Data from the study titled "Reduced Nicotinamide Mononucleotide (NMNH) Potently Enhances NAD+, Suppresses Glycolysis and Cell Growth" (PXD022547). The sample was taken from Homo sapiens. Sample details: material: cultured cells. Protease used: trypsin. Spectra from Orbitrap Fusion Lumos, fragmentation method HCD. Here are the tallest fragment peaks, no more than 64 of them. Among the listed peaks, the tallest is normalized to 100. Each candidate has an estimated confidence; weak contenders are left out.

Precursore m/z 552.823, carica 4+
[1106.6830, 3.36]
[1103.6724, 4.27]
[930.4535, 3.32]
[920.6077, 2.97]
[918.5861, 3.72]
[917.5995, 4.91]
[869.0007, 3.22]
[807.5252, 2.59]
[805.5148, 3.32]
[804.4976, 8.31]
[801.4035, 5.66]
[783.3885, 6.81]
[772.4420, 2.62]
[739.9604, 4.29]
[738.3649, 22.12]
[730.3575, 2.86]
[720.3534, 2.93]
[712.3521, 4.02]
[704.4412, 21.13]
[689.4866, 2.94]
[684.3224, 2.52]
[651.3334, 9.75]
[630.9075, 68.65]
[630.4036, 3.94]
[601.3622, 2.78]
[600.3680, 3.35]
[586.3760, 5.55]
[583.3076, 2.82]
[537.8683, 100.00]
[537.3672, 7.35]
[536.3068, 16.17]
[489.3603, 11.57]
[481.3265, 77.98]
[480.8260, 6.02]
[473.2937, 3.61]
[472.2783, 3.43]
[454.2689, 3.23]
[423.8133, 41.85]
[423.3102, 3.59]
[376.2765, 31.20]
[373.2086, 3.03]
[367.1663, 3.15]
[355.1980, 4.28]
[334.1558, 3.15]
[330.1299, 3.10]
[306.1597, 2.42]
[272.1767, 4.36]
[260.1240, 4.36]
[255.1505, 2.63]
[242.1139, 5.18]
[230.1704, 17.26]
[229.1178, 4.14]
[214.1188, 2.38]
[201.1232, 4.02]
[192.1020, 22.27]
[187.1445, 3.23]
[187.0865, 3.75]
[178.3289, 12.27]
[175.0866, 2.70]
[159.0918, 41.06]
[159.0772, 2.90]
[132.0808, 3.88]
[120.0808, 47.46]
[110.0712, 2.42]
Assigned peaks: y1 +K[TMT6plex] (376.2765), y2 +I (489.3603), y3++ +K[TMT6plex] (423.8133), y4++ +D (481.3265), y5++ +I (537.8683), y6++ +W (630.9075), y7++ +F (704.4412), y8++ +A (739.9604), y10++ +EE (869.0007), b2 +TG (159.0772), b3 +T (260.1240), b4 +L (373.2086), b5 +V (472.2783), b7 +EE (730.3575), b8 +A (801.4035), b3-H2O (242.1139), b4-H2O (355.1980), b5-H2O (454.2689), b6-H2O (583.3076), b7-H2O (712.3521), b8-H2O (783.3885), b9-H2O (930.4535), VE-CO internal (201.1232), VE internal (229.1178), FW-CO internal (306.1597), EEA internal (330.1299), FW internal (334.1558), DK[TMT6plex] internal (473.2937), IDK[TMT6plex] internal (586.3760), F immonium (120.0808), W immonium (159.0918), intact tag (230.1704)
Plausible peptides:
#1 TGTLVEEAFWIDK[TMT6plex]IK[TMT6plex]	99%
PTMs: a TMT 6/10/11-plex tag on K13 and a TMT 6/10/11-plex tag on K15
Molecular formula: C98[13C]8H168N20[15N]2O28
Calculated monoisotopic mass: 2207.2608 Da
Share of listed intensity explained: 75%
Bonds covered: 12 of 14
From protein: Apoptotic chromatin condensation inducer in the nucleus (ACIN1, Q9UKV3)
Taxon: Homo sapiens
Residues whose order the peaks leave open: T1-G2